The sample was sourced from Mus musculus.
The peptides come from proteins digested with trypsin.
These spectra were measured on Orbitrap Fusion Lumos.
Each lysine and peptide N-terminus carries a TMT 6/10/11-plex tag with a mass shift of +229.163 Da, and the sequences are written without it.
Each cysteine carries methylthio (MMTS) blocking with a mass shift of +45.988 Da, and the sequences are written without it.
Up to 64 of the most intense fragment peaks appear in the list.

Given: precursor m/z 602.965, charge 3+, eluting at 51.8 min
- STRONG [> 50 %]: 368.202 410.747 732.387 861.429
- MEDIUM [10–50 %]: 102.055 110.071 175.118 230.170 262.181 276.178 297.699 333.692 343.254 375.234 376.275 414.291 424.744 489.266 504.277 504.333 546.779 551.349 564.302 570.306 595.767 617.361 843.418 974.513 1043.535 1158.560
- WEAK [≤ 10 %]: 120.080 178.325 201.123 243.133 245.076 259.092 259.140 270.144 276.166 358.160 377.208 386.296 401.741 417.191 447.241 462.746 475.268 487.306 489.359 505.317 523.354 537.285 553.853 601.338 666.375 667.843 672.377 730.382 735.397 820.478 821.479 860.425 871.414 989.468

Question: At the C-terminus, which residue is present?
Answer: R, arginine.

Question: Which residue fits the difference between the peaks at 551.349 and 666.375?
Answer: Measured gap 115.026 versus residue mass 115.027: a match to aspartate (D).

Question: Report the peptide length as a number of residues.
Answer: It contains 13 residues.

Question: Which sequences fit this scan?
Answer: LAHDS[Phospho]LEDLEVTR
Probability: 99%
Lower-ranked matches: none found

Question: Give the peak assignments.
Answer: 102.055 imm. E, 110.071 imm. H, 175.118 y1, 201.123 internal VT, 230.170 whole tag, 243.133 internal LE, 245.076 internal ED, 259.140 y2-NH3, 276.166 y2, 276.178 b3++, 333.692 b4++, 343.254 b1, 358.160 internal LED, 368.202 b5-H3PO4++, 375.234 y3, 386.296 a2, 414.291 b2, 417.191 b5++, 424.744 b6-H3PO4++, 489.266 b7-H3PO4++, 504.277 y4, 523.354 a3, 546.779 b8-H3PO4++, 551.349 b3, 570.306 precursor-H3PO4+++, 595.767 b8++, 617.361 y5, 666.375 b4, 667.843 b10-H3PO4++, 732.387 y6, 735.397 b5-H3PO4, 843.418 y7-H2O, 861.429 y7, 974.513 y8, 1043.535 y9-H3PO4, 1158.560 y10-H3PO4

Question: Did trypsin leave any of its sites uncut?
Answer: It has none.

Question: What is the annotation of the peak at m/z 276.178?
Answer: The peak at m/z 276.178 is the ion b3++, which here means the first 3 residues (LAH), charge 2+.

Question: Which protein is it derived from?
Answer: Polyamine-transporting ATPase 13A3 (Atp13a3, Q5XF89), residues 809 to 821.